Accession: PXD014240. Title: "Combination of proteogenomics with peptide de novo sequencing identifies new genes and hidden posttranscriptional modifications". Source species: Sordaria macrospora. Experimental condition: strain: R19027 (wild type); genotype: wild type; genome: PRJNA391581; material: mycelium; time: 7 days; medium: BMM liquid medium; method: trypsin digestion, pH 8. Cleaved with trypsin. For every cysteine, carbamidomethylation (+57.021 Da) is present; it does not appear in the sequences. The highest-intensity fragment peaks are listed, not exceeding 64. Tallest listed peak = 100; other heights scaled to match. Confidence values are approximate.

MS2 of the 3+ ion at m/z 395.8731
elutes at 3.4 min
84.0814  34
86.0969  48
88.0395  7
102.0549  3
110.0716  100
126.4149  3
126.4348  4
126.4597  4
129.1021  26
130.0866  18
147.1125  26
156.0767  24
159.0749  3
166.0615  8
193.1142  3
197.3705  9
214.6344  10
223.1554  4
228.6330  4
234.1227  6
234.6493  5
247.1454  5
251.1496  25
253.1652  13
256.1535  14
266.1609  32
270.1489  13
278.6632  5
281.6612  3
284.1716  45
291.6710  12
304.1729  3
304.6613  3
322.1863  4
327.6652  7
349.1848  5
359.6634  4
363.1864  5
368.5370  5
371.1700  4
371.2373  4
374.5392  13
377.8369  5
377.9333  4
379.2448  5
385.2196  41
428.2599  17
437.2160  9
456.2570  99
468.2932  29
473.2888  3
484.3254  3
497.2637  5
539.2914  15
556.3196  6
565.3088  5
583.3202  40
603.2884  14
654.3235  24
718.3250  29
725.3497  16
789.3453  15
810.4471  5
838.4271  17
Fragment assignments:
- 147.1125: y1+ +K
- 284.1716: y2+ +H
- 468.2932: y4+ +AI
- 234.6493: y4++
- 583.3202: y5+ +D
- 385.2196: b3+ +IRD
- 193.1142: b3++
- 456.2570: b4+ +A
- 228.6330: b4++
- 603.2884: b5+ +M[Oxidation]
- 718.3250: b6+ +D
- 359.6634: b6++
- 789.3453: b7+ +A
- 129.1021: y1-H2O+
- 130.0866: y1-NH3+
- 266.1609: y2-H2O+
- 379.2448: y3-H2O+
- 565.3088: y5-H2O+
- 253.1652: b2-NH3+
- 539.2914: b5-CH4SO+
- 654.3235: b6-CH4SO+
- 428.2599: a4+
- 374.5392: parent-CH4SO+++
- 223.1554: int. IH-CO
- 251.1496: int. IH
- 322.1863: int. AIH
- 437.2160: int. DAIH
- 84.0814: Imm-K-NH3
- 86.0969: Imm-L/I
- 88.0395: Imm-D
- 110.0716: Imm-H
Peptide call: IRDAM[Oxidation]DAIHK
Assignment confidence: secure
Alternative assignments: none in contention
Chemical formula: C49H84N16O16S; Calculated monoisotopic mass: 1184.5972 Da; Precursor error: +0.2 ppm; Explained intensity: 77%; Cleavages seen: 7 of 9; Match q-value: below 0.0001; Protein: Uncharacterized protein (SMACR_00711, A0A8S8ZSX0); Location: 111-120; Taxon: Sordaria macrospora; Precursor neutral mass: 1184.597 Da; Termini: one end was not made by the enzyme; Order not fixed by the main ion series: I1-D3